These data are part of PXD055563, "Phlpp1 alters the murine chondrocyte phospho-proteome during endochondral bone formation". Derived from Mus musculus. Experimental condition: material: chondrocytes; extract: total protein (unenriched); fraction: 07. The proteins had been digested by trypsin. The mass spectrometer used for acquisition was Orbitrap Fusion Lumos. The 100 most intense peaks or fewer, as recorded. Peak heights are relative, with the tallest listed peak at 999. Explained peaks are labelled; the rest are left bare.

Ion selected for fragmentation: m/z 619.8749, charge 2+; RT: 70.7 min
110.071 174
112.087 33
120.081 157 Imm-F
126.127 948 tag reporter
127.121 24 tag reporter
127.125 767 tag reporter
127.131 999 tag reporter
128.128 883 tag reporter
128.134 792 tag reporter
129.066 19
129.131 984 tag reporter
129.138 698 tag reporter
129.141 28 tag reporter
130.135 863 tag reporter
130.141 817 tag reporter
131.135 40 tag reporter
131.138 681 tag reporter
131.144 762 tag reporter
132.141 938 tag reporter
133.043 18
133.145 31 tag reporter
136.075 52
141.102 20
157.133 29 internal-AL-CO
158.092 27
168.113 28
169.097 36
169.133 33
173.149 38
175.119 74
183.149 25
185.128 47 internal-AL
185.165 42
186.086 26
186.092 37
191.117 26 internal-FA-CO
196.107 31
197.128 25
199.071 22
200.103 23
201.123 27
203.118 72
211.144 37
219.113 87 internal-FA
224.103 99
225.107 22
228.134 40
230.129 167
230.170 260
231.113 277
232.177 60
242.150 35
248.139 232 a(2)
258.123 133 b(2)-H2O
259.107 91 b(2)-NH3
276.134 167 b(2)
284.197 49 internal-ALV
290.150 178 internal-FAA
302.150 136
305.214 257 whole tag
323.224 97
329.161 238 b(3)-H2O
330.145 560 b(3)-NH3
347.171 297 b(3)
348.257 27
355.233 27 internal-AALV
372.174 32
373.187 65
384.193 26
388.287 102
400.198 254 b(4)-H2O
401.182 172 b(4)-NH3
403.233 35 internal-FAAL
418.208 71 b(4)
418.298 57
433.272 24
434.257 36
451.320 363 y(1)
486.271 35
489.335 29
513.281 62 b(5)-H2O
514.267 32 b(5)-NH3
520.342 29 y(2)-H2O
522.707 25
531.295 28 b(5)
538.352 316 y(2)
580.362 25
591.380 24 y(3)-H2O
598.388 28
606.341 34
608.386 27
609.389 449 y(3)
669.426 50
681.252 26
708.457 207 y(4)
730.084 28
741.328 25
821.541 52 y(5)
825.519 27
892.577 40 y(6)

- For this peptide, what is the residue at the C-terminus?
  K, lysine.

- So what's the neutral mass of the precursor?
  Mass (neutral) 1237.735 Da, computed as (m/z − 1.00728) × 2.

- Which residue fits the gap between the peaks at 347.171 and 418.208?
  The spacing of 71.037 matches alanine (A), whose residue mass is 71.037.

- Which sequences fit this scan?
    QFAALVASK[TMTpro] | high, 99%

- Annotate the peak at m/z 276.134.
  The annotation at m/z 276.134 is b(2), which stands for the first 2 residues (QF), charge 1+.

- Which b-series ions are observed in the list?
  b2, b3, b4 and b5.

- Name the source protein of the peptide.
  26S proteasome non-ATPase regulatory subunit 1 (Psmd1, Q3TXS7), residues 58 to 66.